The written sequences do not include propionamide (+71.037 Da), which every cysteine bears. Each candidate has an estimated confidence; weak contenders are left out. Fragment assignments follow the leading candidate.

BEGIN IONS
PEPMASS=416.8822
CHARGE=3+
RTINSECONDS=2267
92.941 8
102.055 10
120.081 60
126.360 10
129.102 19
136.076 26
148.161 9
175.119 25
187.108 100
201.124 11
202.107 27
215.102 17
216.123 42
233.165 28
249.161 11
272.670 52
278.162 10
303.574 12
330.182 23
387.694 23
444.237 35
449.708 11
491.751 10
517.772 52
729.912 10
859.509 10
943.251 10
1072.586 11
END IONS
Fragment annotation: 175.119: y1 +R | 272.670: y5++ | 330.182: y6++ +D | 387.694: y7++ +D | 444.237: y8++ +I | 517.772: y9++ +F | 215.102: b2 +DV | 187.108: a2 | 120.081: F immonium
Assignment: DVFIDDGGVRR (0.99)
Modifications: none | Elemental formula: C53H85N17O18 | Explained intensity: 58% | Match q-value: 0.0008 | Protein match: Queuosine 5'-phosphate N-glycosylase/hydrolase (QNG1, Q1JP73) | Position in protein: 20-30 | Precursor neutral mass: 1247.625 Da

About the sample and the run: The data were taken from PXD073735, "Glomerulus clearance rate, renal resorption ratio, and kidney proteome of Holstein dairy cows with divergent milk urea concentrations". The biological source of the sample is Bos taurus. Conditions of this sample: strain: German Holstein; material: kidney cortex and medulla; medium: total mixed ration, 15% crude protein. Digestion of the proteins employed trypsin. Which instrument? Q Exactive HF.